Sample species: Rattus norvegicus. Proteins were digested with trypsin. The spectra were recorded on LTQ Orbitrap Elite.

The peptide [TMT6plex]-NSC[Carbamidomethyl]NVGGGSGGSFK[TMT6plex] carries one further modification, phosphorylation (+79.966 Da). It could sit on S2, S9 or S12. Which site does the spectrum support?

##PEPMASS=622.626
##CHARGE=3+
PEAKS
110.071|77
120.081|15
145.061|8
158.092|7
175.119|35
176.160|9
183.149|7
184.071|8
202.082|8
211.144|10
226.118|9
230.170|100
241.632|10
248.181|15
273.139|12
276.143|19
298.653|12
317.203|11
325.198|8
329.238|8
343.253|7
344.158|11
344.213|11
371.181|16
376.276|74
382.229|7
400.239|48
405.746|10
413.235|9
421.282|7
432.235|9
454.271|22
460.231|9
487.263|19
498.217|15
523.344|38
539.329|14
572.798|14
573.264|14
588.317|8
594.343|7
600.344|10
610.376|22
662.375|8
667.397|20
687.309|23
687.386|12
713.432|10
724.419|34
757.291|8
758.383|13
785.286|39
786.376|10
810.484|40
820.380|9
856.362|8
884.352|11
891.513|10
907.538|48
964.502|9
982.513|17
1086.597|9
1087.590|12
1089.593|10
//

Modified at S2: [TMT6plex]-NS[Phospho]C[Carbamidomethyl]NVGGGSGGSFK[TMT6plex]. Ion evidence (b4 at 785.286, b5 at 884.352 and y9 at 982.513) fits S2, not S9. Judged by y3 at 610.376, y5 at 724.419 and b4 at 785.286, the fit is to S2 and not to S12.

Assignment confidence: 99%
Peak labels: 120.081 -> immonium F; 184.071 -> GGS-H2O internal; 202.082 -> GGS internal; 230.170 -> whole tag; 325.198 -> y4-H2O++; 344.213 -> b1; 376.276 -> y1; 413.235 -> b2-H3PO4; 523.344 -> y2; 573.264 -> b3-H3PO4; 610.376 -> y3; 667.397 -> y4; 687.309 -> b4-H3PO4; 724.419 -> y5; 757.291 -> a4; 785.286 -> b4; 786.376 -> b5-H3PO4; 856.362 -> a5; 884.352 -> b5; 964.502 -> y9-H2O; 982.513 -> y9